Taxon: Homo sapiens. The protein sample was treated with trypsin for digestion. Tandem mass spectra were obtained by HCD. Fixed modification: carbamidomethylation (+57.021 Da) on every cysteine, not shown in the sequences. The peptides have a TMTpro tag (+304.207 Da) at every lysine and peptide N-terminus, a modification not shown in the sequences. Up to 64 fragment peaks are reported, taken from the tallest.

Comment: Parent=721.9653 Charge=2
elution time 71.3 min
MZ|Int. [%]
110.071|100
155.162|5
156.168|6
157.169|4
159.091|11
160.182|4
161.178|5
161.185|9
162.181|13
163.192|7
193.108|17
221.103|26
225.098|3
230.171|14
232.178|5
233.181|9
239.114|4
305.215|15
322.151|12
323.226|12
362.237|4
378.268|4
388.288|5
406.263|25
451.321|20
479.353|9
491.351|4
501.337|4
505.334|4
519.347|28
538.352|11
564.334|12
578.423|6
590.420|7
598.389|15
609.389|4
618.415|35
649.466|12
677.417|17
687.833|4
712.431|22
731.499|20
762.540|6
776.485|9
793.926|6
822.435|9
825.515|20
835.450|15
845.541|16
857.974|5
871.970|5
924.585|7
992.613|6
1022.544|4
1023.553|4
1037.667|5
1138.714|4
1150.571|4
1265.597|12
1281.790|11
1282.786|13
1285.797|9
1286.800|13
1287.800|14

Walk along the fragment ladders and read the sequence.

The neutral mass calculated from the precursor m/z 721.9653 and charge 2+ is 1441.916 Da.

y series, C-terminal residue first, counted from water plus a proton (19.018):
y1 451.321: +432.303 = K(+304.21)
y2 598.389: +147.068 = F
y3 712.431: +114.042 = N
y4 825.515: +113.084 = L/I
y5 924.585: +99.070 = V
y6 1037.667: +113.082 = L/I
Last y ion to MH+: 405.26 = T with the terminal +304.21

Reading from the N-terminal end, the b series starts at a proton (1.007):
b1 406.263: +405.256 = T with the terminal +304.21
b2 519.347: +113.084 = L/I
b3 618.415: +99.068 = V
b4 731.499: +113.084 = L/I
b5 845.541: +114.042 = N
b6 992.613: +147.072 = F
Between the last b ion and the whole peptide (MH+ - H2O): 432.30 = K(+304.21)

TLVLNFK matches; calculated mass 1441.915 Da. The mass differences alone cannot distinguish L from I.

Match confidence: secure
Peak annotations:
305.215  intact tag
378.268  a1+
406.263  b1+
451.321  y1+
491.351  a2+
501.337  b2-H2O+
519.347  b2+
590.420  a3+
598.389  y2+
618.415  b3+
712.431  y3+
731.499  b4+
825.515  y4+
845.541  b5+
924.585  y5+
992.613  b6+
1037.667  y6+